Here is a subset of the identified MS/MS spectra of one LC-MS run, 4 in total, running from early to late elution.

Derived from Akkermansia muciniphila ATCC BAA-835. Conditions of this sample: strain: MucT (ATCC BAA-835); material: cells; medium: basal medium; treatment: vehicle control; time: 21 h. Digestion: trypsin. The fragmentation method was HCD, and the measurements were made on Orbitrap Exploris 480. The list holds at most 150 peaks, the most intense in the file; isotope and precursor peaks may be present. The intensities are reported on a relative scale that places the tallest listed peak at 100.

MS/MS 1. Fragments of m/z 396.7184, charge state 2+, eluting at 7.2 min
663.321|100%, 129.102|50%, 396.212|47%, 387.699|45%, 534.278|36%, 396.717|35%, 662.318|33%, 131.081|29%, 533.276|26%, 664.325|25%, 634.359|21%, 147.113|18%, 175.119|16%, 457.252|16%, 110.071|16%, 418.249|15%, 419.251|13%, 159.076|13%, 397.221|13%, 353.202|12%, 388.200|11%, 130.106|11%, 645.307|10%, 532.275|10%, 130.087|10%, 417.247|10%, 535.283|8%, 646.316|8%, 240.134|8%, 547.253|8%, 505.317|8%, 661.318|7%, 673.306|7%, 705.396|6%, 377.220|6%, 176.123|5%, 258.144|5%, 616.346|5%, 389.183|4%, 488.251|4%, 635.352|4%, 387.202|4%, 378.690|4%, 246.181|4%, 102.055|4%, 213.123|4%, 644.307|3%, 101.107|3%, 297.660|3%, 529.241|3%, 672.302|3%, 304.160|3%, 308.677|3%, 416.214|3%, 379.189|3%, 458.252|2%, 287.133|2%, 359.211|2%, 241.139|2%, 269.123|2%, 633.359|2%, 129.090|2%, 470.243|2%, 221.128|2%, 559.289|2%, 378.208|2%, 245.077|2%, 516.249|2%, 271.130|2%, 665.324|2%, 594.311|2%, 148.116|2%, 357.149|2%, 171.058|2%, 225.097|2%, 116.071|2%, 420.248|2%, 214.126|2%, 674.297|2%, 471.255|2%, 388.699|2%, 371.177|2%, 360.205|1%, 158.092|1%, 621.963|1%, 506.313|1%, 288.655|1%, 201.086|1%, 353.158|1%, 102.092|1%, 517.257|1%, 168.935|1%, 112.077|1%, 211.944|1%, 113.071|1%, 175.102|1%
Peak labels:
  147.11 y1 +K
  246.18 y2 +V
  377.22 y3 +M
  505.32 y4 +K
  634.36 y5 +E
  705.40 y6 +A
  353.20 y6²⁺
  159.08 b2 +SA
  416.21 b4 +EK
  547.25 b5 +M
  129.10 y1-H2O
  130.09 y1-NH3
  359.21 y3-H2O
  616.35 y5-H2O
  308.68 y5-H2O²⁺
  529.24 b5-H2O
  131.08 a2
  396.72 precursor²⁺
  371.18 internal-EKM-H2O
  389.18 internal-EKM
  488.25 internal-EKMV
  101.11 imm K
  102.06 imm E
  130.11 y1-H2O 13C
  148.12 y1 13C
  397.22 precursor²⁺ 13C
Suggested sequence: SAEKMVK
Match probability: 99%
Other possibilities: n/a
Formula: C33H61N9O11S
Theoretical neutral mass: 791.4211 Da
Mass error: +1.4 ppm
Share of listed intensity explained: 32%
Bonds covered: 6 of 6
Organism: Akkermansia muciniphila
Residues the ladder does not order: none

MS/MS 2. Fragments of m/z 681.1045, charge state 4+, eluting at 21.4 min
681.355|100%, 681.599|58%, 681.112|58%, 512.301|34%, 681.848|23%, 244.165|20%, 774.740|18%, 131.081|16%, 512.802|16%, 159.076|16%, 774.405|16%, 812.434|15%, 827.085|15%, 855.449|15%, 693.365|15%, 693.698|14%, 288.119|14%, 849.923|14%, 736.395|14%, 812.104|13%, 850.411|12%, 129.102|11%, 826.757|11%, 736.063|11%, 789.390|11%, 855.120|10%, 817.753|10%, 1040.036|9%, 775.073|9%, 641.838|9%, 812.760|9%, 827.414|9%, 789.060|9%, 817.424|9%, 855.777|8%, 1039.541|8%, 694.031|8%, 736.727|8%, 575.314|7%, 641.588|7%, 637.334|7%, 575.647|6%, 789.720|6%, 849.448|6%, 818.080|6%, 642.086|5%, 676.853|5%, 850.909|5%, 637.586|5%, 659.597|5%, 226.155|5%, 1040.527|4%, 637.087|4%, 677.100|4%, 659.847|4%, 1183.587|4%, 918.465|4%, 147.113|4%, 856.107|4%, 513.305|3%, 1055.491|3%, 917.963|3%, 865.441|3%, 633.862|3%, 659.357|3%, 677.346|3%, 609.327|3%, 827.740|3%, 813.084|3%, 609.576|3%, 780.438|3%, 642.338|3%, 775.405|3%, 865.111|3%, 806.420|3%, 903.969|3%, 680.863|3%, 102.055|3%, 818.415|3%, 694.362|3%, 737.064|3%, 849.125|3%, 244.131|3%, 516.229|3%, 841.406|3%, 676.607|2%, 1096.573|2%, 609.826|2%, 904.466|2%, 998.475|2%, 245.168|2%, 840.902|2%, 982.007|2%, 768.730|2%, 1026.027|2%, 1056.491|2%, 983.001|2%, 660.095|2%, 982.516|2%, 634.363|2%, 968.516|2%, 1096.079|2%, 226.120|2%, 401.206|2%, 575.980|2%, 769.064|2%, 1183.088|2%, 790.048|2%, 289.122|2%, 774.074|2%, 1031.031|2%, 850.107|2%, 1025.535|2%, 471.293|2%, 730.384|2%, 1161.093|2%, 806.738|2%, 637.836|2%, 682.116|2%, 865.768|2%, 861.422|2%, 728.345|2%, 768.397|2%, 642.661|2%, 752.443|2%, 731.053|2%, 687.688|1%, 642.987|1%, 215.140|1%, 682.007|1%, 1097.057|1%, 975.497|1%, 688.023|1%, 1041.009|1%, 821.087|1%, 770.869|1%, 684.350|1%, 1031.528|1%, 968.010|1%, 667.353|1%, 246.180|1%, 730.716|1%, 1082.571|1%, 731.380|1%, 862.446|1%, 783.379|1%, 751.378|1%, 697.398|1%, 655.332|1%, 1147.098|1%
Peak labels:
  147.11 y1 +K
  244.17 y2 +P
  471.29 y4 +NL
  697.40 y6 +PE
  512.30 y9²⁺ +GRL
  633.86 y11²⁺ +KD
  575.31 y14³⁺ +WRD
  1039.54 y17²⁺ +PQE
  693.37 y17³⁺
  736.06 y18³⁺ +K
  1161.09 y19²⁺ +D
  774.41 y19³⁺
  812.10 y20³⁺ +L
  609.33 y20⁴⁺
  855.12 y21³⁺ +E
  641.59 y21⁴⁺
  159.08 b2 +SA
  288.12 b3 +E
  401.21 b4 +L
  516.23 b5 +D
  998.48 b9
  728.35 b12²⁺ +WRD
  1183.09 b20²⁺
  789.06 b20³⁺
  826.76 b21³⁺ +L
  129.10 y1-H2O
  226.16 y2-H2O
  982.01 y16-H2O²⁺
  1031.03 y17-NH3²⁺
  783.38 b13-H2O²⁺
  840.90 b14-H2O²⁺
  841.41 b14-NH3²⁺
  131.08 a2
  676.61 precursor-H2O⁴⁺
  676.85 precursor-NH3⁴⁺
  226.12 internal-PQ
  244.13 internal-DK
  102.06 imm E
  245.17 y2 13C
  289.12 b3 13C
  512.80 y9²⁺ 13C
  513.31 y9²⁺ 13C2
  575.65 y14³⁺ 13C
  575.98 y14³⁺ 13C2
  609.58 y20⁴⁺ 13C
  609.83 y20⁴⁺ 13C2
  634.36 y11²⁺ 13C
  641.84 y21⁴⁺ 13C
  642.09 y21⁴⁺ 13C2
  642.34 y21⁴⁺ 13C3
  677.10 precursor-NH3⁴⁺ 13C
  677.35 precursor-NH3⁴⁺ 13C2
  693.70 y17³⁺ 13C
  694.03 y17³⁺ 13C2
  694.36 y17³⁺ 13C3
  736.40 y18³⁺ 13C
  736.73 y18³⁺ 13C2
  737.06 y18³⁺ 13C3
  774.74 y19³⁺ 13C
  775.07 y19³⁺ 13C2
  775.41 y19³⁺ 13C3
  789.39 b20³⁺ 13C
  789.72 b20³⁺ 13C2
  790.05 b20³⁺ 13C3
  812.43 y20³⁺ 13C
  827.09 b21³⁺ 13C
  827.41 b21³⁺ 13C2
  855.45 y21³⁺ 13C
  855.78 y21³⁺ 13C2
  856.11 y21³⁺ 13C3
  982.52 y16-H2O²⁺ 13C
  1031.53 y17-NH3²⁺ 13C
  1040.04 y17²⁺ 13C
  1183.59 b20²⁺ 13C
Suggested sequence: SAELDKPQEWRDKDGRLPENLPK
Match probability: 99%
Other possibilities: n/a
Formula: C118H189N35O39
Theoretical neutral mass: 2720.3882 Da
Mass error: +0.3 ppm
Share of listed intensity explained: 53%
Bonds covered: 13 of 22
Organism: Akkermansia muciniphila
Residues the ladder does not order: S1-A2, P7-E9, W10-D12, K13-D14, G15-L17, P18-E19

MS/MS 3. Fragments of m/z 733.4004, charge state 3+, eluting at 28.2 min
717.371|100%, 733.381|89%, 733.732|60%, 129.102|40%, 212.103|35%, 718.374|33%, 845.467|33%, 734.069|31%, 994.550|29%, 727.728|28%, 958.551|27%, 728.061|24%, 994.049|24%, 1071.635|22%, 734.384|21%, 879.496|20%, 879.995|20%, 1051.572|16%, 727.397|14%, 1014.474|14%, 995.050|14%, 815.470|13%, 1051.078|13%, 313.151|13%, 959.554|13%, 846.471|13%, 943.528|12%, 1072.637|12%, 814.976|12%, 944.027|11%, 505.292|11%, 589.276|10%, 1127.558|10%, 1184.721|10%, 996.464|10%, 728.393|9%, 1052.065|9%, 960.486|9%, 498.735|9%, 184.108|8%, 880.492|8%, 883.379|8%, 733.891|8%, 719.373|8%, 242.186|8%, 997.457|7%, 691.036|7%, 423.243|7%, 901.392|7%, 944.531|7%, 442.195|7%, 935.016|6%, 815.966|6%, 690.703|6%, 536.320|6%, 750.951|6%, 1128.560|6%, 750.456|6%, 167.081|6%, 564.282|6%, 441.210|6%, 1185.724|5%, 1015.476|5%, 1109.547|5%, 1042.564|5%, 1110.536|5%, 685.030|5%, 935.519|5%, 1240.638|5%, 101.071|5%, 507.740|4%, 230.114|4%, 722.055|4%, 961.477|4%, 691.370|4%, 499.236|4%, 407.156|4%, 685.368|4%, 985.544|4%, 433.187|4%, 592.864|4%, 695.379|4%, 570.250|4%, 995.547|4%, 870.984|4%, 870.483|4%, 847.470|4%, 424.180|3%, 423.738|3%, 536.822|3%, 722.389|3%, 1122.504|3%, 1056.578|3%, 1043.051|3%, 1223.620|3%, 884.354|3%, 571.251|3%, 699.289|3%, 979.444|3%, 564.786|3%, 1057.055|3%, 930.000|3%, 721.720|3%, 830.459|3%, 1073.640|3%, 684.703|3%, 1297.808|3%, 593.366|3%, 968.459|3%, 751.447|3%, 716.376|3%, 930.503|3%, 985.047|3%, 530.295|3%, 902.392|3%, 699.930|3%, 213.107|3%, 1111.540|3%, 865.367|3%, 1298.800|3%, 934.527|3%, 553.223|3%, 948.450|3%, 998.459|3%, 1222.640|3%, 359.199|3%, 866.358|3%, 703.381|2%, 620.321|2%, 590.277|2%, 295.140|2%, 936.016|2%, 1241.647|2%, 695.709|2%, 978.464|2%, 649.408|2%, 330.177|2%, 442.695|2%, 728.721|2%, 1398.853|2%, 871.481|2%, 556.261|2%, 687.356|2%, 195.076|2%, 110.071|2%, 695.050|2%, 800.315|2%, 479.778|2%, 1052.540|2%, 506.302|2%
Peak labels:
  505.29 y4
  620.32 y5 +D
  717.37 y6 +P
  845.47 y7 +K
  423.24 y7²⁺
  958.55 y8 +L
  479.78 y8²⁺
  1071.64 y9 +L
  536.32 y9²⁺
  1184.72 y10 +I
  592.86 y10²⁺
  1297.81 y11 +L
  649.41 y11²⁺
  1398.85 y12 +T
  699.93 y12²⁺
  750.46 y13²⁺ +T
  814.98 y14²⁺ +E
  879.50 y15²⁺ +E
  943.53 y16²⁺ +Q
  994.05 y17²⁺ +T
  1051.08 y18²⁺ +N
  212.10 b2 +PN
  313.15 b3 +T
  441.21 b4 +Q
  570.25 b5 +E
  699.29 b6 +E
  901.39 b8 +TT
  1014.47 b9 +L
  1127.56 b10 +I
  1240.64 b11 +L
  129.10 y1-H2O
  870.48 y15-H2O²⁺
  934.53 y16-H2O²⁺
  935.02 y16-NH3²⁺
  985.05 y17-H2O²⁺
  985.54 y17-NH3²⁺
  1042.56 y18-NH3²⁺
  195.08 b2-NH3
  295.14 b3-H2O
  424.18 b4-NH3
  553.22 b5-NH3
  883.38 b8-H2O
  996.46 b9-H2O
  1109.55 b10-H2O
  1110.54 b10-NH3
  1222.64 b11-H2O
  1223.62 b11-NH3
  184.11 a2
  727.40 precursor-H2O³⁺
  727.73 precursor-NH3³⁺
  230.11 internal-TQ
  242.19 internal-LK
  101.07 imm Q
  213.11 b2 13C
  536.82 y9²⁺ 13C
  593.37 y10²⁺ 13C
  718.37 y6 13C
  719.37 y6 13C2
  728.06 precursor-NH3³⁺ 13C
  728.39 precursor-NH3³⁺ 13C2
  728.72 precursor-NH3³⁺ 13C3
  750.95 y13²⁺ 13C
  751.45 y13²⁺ 13C2
  815.47 y14²⁺ 13C
  815.97 y14²⁺ 13C2
  846.47 y7 13C
  847.47 y7 13C2
  870.98 y15-H2O²⁺ 13C
  871.48 y15-H2O²⁺ 13C2
  880.00 y15²⁺ 13C
  880.49 y15²⁺ 13C2
  902.39 b8 13C
  935.52 y16-NH3²⁺ 13C
  936.02 y16-NH3²⁺ 13C2
  944.03 y16²⁺ 13C
  944.53 y16²⁺ 13C2
  959.55 y8 13C
  994.55 y17²⁺ 13C
  995.05 y17²⁺ 13C2
  995.55 y17²⁺ 13C3
  1015.48 b9 13C
  1051.57 y18²⁺ 13C
  1052.07 y18²⁺ 13C2
  1072.64 y9 13C
  1073.64 y9 13C2
  1111.54 b10-NH3 13C
  1128.56 b10 13C
  1185.72 y10 13C
  1241.65 b11 13C
Suggested sequence: PNTQEETTLILLKPDCVRK
Match probability: 99%
Other possibilities: n/a
Formula: C95H164N26O31S
Theoretical neutral mass: 2197.1777 Da
Mass error: +0.8 ppm
Share of listed intensity explained: 68%
Bonds covered: 15 of 18
Organism: Akkermansia muciniphila
Residues the ladder does not order: C16-K19
Looks chimeric with: DYQVPEGFPGATGK [z=2] - b3 407.16, y6 530.30, y8 734.38, y10 960.49

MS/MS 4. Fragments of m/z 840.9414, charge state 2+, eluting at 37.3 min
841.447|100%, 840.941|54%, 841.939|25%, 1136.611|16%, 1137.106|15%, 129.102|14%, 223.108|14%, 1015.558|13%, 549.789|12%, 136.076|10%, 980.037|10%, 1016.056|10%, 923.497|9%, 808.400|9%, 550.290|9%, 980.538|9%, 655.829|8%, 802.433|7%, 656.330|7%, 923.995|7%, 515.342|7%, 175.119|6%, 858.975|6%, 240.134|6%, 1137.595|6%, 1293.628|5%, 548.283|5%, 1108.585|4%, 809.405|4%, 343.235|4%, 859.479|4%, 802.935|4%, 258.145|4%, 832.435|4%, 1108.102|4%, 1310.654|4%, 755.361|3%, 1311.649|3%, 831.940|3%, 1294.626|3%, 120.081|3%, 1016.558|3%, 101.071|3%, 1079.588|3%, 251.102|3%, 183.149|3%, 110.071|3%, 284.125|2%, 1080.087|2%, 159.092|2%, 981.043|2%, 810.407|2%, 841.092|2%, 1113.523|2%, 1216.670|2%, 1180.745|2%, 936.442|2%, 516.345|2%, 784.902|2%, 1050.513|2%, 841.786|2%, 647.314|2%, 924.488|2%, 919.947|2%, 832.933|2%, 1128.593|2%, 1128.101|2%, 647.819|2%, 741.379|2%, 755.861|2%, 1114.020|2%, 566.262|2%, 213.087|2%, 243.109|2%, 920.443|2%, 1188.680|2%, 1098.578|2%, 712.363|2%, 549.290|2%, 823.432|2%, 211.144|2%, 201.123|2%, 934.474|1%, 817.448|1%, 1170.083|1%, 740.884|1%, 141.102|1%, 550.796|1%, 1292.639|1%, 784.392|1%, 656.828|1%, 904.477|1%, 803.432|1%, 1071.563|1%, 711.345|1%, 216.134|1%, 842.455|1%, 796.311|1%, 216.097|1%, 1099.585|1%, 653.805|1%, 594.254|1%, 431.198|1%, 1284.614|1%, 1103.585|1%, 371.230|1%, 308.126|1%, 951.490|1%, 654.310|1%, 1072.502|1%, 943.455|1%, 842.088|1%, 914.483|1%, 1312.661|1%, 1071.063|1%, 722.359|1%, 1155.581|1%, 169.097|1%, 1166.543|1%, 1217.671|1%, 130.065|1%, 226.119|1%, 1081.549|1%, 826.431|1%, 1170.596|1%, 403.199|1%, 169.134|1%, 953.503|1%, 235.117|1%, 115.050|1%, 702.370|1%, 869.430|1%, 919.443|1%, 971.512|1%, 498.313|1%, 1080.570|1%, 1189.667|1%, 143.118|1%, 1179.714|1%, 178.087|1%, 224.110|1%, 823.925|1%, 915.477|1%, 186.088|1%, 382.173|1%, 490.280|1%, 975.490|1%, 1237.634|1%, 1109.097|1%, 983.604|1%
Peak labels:
  175.12 y1 +R
  515.34 y4 +ARL
  1098.58 y9
  549.79 y9²⁺
  1310.65 y11 +PD
  655.83 y11²⁺
  712.36 y12²⁺ +L
  740.88 y13²⁺ +G
  784.39 y14²⁺ +S
  201.12 b2 +LS
  258.15 b3 +G
  371.23 b4 +L
  1166.54 b11
  498.31 y4-NH3
  934.47 y8-NH3
  1080.57 y9-H2O
  1081.55 y9-NH3
  1292.64 y11-H2O
  1293.63 y11-NH3
  647.31 y11-NH3²⁺
  240.13 b3-H2O
  343.24 a4
  831.94 precursor-H2O²⁺
  832.44 precursor-NH3²⁺
  840.94 precursor²⁺
  120.08 imm F
  516.35 y4 13C
  550.29 y9²⁺ 13C
  550.80 y9²⁺ 13C2
  647.82 y11-NH3²⁺ 13C
  656.33 y11²⁺ 13C
  656.83 y11²⁺ 13C2
  832.93 precursor-NH3²⁺ 13C
  841.45 precursor²⁺ 13C
  1099.59 y9 13C
  1294.63 y11-NH3 13C
  1311.65 y11 13C
  1312.66 y11 13C2
Suggested sequence: LSGLPDFSSFDARLR
Match probability: 99%
Other possibilities: n/a
Formula: C75H117N21O23
Theoretical neutral mass: 1679.8631 Da
Mass error: +3.0 ppm
Share of listed intensity explained: 44%
Bonds covered: 7 of 14
Organism: Akkermansia muciniphila
Residues the ladder does not order: P5-D6, F7-D11, A12-L14